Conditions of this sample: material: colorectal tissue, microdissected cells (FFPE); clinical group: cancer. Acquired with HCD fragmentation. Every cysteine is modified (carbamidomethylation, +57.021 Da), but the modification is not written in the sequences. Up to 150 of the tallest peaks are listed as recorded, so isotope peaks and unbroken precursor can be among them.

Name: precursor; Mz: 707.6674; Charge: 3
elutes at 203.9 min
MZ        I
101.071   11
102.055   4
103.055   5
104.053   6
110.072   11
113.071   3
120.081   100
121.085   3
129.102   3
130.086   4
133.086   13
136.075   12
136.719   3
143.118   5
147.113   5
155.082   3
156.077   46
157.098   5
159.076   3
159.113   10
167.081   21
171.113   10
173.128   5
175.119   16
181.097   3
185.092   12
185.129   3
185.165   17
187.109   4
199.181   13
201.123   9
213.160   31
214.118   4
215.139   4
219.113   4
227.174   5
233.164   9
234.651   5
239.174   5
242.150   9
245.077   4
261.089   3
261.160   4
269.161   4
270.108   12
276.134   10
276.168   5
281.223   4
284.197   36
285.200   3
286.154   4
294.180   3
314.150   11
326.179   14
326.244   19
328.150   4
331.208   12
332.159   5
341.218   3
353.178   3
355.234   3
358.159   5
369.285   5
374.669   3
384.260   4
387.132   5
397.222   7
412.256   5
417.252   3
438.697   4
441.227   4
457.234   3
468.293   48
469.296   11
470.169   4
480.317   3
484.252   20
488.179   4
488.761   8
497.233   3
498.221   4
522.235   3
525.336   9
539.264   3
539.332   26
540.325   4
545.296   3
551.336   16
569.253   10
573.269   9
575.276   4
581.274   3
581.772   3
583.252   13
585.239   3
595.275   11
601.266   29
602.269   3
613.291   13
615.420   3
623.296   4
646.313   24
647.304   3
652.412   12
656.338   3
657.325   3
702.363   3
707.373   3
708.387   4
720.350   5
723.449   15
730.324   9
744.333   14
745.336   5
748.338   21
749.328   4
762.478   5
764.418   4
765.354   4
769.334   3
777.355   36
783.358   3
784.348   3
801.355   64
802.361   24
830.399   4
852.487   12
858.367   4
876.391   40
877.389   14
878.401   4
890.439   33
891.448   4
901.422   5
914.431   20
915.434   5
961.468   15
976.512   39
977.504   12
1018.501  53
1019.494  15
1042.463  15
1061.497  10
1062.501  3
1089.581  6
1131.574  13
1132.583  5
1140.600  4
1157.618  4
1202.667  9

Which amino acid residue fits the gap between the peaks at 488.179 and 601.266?
The gap comes to 113.087. The residue that fits is leucine or isoleucine (L/I), residue mass 113.084.

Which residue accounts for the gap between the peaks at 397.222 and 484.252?
A residue mass of 87.032, that of serine (S), matches the observed gap of 87.030.

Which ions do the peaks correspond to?
101.071 is immonium Q, 102.055 is immonium E, 104.053 is immonium M, 110.072 is immonium H, 120.081 is immonium F, 121.085 is immonium F 13C, 156.077 is y1, 242.150 is int AGI, 269.161 is y2, 314.150 is int PSF-H2O, 326.179 is y3, 328.150 is int PET, 332.159 is int PSF, 387.132 is b3, 397.222 is y4, 470.169 is b4-H2O, 484.252 is y5, 488.179 is b4, 573.269 is a5, 583.252 is b5-H2O, 595.275 is y6-H2O, 601.266 is b5, 602.269 is b5 13C, 613.291 is y6, 623.296 is y12^2+, 730.324 is b6-H2O, 744.333 is y7, 745.336 is y7 13C, 748.338 is b6, 801.355 is y8, 802.361 is y8 13C, 858.367 is b7-H2O, 876.391 is b7, 877.389 is b7 13C, 914.431 is y9, 915.434 is y9 13C, 1042.463 is b9-H2O, 1061.497 is y10, 1062.501 is y10 13C

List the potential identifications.
CPETLFQPSFIGMESAGIH
Est. probability: 99%